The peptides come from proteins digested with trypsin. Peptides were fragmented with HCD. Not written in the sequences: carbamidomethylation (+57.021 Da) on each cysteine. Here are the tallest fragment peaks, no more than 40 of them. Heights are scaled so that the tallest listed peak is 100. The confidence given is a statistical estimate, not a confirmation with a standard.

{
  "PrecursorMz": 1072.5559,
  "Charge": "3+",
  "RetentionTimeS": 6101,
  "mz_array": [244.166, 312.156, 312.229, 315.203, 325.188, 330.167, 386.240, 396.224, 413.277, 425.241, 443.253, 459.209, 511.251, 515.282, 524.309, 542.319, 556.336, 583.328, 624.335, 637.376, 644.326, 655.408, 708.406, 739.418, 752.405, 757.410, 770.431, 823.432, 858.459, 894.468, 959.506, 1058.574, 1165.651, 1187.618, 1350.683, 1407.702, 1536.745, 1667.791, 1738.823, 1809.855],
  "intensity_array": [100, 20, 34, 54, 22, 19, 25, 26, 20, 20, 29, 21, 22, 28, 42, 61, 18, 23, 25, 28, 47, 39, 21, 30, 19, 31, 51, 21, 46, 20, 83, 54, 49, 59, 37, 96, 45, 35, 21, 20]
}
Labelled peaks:
244.166  y2
315.203  y3
386.240  y4
515.282  y5
644.326  y6
757.410  y7
858.459  y8
959.506  y9
1058.574  y10
1187.618  y11
1350.683  y12
1407.702  y13
1536.745  y14
1667.791  y15
1738.823  y16
1809.855  y17
312.229  b3
413.277  b4
542.319  b5
655.408  b6
770.431  b7
1165.651  b11
524.309  b5-H2O
312.156  int. VTE-H2O
325.188  int. PIN
330.167  int. VTE
396.224  int. PINA
443.253  int. IVTE
459.209  int. TEID
ID: VIVTEIDPINALQAAMEGYEVTTLEEAAPK
Est. probability: 0.99
Could also be: none found
PTMs: none; Intensity explained: 83%; Bond coverage: 22 of 29; Order taken from the database: V1-V3, P8-A11, L12-Q13, P29-K30